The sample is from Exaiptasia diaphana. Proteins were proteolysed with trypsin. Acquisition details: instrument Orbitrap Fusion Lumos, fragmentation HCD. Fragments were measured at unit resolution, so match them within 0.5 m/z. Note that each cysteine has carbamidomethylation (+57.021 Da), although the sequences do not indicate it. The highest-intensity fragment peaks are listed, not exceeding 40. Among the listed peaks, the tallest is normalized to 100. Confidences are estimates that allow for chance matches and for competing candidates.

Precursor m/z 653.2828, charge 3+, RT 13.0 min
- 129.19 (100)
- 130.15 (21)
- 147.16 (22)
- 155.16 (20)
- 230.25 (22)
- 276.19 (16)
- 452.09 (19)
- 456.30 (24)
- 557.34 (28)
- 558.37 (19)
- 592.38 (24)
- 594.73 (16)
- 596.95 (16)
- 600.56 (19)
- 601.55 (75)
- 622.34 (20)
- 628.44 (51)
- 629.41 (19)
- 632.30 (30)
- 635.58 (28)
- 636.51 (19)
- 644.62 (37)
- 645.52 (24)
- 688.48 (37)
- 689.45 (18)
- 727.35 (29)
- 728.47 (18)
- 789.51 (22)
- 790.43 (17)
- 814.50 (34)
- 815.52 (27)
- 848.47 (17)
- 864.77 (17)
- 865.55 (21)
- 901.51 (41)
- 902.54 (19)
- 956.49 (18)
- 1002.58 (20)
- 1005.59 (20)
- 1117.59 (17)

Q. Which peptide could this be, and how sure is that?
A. TKCAGYCDTSSVATHGDK
How sure: 99%

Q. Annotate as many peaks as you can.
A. 147.16 y(1); 456.30 y(4); 557.34 y(5); 628.44 y(6); 727.35 y(7); 814.50 y(8); 901.51 y(9); 1002.58 y(10); 1117.59 y(11); 864.77 y(16)++; 230.25 b(2); 956.49 b(8); 129.19 y(1)-H2O; 629.41 y(6) M+1; 902.54 y(9) M+1